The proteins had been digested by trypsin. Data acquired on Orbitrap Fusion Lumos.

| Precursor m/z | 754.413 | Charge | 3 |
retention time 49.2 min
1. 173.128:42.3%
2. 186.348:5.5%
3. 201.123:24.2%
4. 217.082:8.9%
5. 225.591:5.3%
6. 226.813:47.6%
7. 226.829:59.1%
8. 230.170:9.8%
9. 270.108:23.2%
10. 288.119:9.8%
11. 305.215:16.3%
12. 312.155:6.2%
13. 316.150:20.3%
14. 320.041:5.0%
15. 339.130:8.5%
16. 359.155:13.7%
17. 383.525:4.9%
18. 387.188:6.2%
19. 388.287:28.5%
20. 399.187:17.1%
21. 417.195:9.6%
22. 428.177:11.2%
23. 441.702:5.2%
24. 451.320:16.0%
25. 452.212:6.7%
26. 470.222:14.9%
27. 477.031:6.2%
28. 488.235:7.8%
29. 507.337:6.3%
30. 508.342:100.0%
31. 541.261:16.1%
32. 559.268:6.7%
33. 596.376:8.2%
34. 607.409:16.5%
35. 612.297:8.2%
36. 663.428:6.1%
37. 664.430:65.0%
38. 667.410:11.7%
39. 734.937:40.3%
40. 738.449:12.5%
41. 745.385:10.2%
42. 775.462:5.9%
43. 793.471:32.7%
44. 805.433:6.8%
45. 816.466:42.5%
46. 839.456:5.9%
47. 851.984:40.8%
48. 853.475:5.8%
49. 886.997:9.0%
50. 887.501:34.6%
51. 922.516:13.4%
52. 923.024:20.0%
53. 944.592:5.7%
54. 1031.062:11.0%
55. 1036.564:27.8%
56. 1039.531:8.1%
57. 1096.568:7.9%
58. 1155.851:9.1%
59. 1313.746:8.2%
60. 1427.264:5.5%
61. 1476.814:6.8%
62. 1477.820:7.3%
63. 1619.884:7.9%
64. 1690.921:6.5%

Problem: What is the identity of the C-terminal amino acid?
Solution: K, lysine.

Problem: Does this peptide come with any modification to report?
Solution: Affirmative: a TMTpro tag on K9 and a TMTpro tag on K16.

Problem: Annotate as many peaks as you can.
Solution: [(173.128, "a2"), (201.123, "b2"), (217.082, "int. DT"), (270.108, "int. DTA-H2O"), (288.119, "int. DTA"), (305.215, "intact tag"), (316.150, "b3"), (359.155, "int. DTAA"), (399.187, "b4-H2O"), (417.195, "b4"), (451.320, "y1"), (470.222, "b5-H2O"), (488.235, "b5"), (508.342, "y2"), (541.261, "b6-H2O"), (559.268, "b6"), (596.376, "int. YK[+304.2071]"), (607.409, "y3"), (612.297, "b7-H2O"), (664.430, "y4"), (667.410, "int. AYK[+304.2071]"), (734.937, "y8++"), (738.449, "int. AAYK[+304.2071]"), (775.462, "y5-H2O"), (793.471, "y5"), (805.433, "int. K[+304.2071]NEE"), (816.466, "y9++"), (839.456, "int. YK[+304.2071]NE"), (851.984, "y10++"), (887.501, "y11++"), (922.516, "y6"), (923.024, "y12++"), (1031.062, "y14++"), (1036.564, "y7")]

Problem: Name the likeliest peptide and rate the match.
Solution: SIDTAAAYK[+304.2071]NEEGVGK[+304.2071]
Conf.: very strong

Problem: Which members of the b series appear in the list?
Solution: b2, b3, b4, b5 and b6.

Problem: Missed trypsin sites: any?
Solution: 1 altogether: after K9.

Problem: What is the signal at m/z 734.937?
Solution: m/z 734.937 is identified as y8++, representing the last 8 residues (KNEEGVGK), charge 2+.

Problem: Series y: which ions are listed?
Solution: y1, y2, y3, y4, y5, y6, y7, y8, y9, y10, y11, y12 and y14.